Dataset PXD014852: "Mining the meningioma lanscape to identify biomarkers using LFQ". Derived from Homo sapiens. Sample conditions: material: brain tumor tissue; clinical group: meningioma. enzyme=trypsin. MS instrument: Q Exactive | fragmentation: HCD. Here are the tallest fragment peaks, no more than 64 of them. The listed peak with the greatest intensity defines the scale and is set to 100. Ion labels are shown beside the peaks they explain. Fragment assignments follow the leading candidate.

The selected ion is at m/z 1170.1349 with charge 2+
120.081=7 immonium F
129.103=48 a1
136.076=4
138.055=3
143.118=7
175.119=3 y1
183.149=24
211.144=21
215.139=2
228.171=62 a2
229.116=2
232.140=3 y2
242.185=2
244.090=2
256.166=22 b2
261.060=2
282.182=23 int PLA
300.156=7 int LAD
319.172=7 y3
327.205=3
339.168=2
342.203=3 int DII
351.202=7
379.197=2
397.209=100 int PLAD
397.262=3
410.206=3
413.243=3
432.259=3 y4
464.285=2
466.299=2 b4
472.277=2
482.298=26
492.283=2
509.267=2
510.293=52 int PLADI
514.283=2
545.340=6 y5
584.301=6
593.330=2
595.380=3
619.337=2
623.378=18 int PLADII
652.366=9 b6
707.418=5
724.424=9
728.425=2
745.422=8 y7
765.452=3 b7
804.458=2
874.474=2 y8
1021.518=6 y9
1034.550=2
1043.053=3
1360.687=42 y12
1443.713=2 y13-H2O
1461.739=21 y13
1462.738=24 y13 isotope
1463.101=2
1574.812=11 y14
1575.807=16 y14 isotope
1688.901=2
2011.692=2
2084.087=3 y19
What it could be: {"(+57.02)-VVPLADIITPNQFEAELLSGR": 0.75}
Observed mass: 2338.255 Da